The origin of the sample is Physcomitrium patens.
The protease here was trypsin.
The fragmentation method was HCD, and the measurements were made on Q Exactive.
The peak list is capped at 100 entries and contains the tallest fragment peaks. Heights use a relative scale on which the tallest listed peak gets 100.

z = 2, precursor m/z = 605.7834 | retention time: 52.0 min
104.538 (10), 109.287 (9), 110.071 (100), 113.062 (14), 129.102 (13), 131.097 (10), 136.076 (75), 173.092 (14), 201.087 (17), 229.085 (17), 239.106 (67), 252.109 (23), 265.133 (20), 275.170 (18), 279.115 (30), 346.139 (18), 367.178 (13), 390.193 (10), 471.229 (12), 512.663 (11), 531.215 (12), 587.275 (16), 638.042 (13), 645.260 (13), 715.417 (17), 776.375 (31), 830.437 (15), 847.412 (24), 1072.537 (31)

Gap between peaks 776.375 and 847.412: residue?
The difference is 71.037, which corresponds to alanine (A), residue mass 71.037.

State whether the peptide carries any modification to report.
No modification to report.

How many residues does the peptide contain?
11 amino acid residues.

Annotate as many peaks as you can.
m/z 275.170: y2 +QK
m/z 390.193: y3 +D
m/z 776.375: y7
m/z 847.412: y8 +A
m/z 201.087: b2 +EA
m/z 129.102: y1-H2O
m/z 346.139: b3-H2O
m/z 173.092: a2
m/z 136.076: immonium Y

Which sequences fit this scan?
1) EAYASAEVDQK | secure

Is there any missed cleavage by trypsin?
Zero.

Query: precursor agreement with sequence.
With a calculated m/z of 605.7829, the error comes to +0.7 ppm.

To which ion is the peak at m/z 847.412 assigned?
The annotation at m/z 847.412 is y8, which stands for the last 8 residues (ASAEVDQK), charge 1+.